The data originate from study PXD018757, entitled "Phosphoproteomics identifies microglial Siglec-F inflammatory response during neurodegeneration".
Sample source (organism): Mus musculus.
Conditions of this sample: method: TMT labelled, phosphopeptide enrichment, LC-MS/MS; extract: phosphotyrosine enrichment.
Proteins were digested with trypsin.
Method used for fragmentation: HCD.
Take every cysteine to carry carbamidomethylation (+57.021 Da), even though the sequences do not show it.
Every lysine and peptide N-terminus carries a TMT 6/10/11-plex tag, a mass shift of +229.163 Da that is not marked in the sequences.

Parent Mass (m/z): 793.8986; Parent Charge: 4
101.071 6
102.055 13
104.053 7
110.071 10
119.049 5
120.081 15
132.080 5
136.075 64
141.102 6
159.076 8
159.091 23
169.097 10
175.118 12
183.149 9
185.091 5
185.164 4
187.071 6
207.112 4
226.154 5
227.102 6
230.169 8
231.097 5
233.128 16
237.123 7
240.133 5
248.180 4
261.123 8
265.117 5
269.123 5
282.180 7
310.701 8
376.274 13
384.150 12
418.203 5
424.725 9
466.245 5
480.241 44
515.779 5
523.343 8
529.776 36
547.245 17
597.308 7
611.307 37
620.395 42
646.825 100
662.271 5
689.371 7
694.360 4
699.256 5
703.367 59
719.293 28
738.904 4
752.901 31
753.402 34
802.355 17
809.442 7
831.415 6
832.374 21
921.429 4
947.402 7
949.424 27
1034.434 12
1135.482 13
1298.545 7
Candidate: YAETHQVYALVLVSAYTSDLGDENER (prob. 90%)
Theoretical neutral mass: 3171.5563 Da
Precursor mass error: +2.8 ppm
Share of listed intensity explained: 65%
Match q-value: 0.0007
From protein: Serine hydrolase RBBP9 (Rbbp9, O88851)
Protein positions: 84-109
Observed mass: 3171.565 Da
Labelled peaks:
* 101.07 = immonium Q
* 102.06 = immonium E
* 110.07 = immonium H
* 136.08 = immonium Y
* 159.08 = int SA
* 175.12 = y1+
* 230.17 = intact tag
* 231.10 = int ET
* 237.12 = int YT-CO
* 265.12 = int YT
* 418.20 = y3+
* 480.24 = b6++
* 529.78 = b7++
* 547.25 = y4+
* 611.31 = b8++
* 646.83 = b9++
* 662.27 = y5+
* 694.36 = b4+
* 703.37 = b10++
* 719.29 = y6+
* 752.90 = b11++
* 753.40 = b11++ iso1
* 809.44 = b12++
* 831.42 = b5+
* 832.37 = y7+
* 947.40 = y8+
* 1034.43 = y9+
* 1135.48 = y10+
* 1298.55 = y11+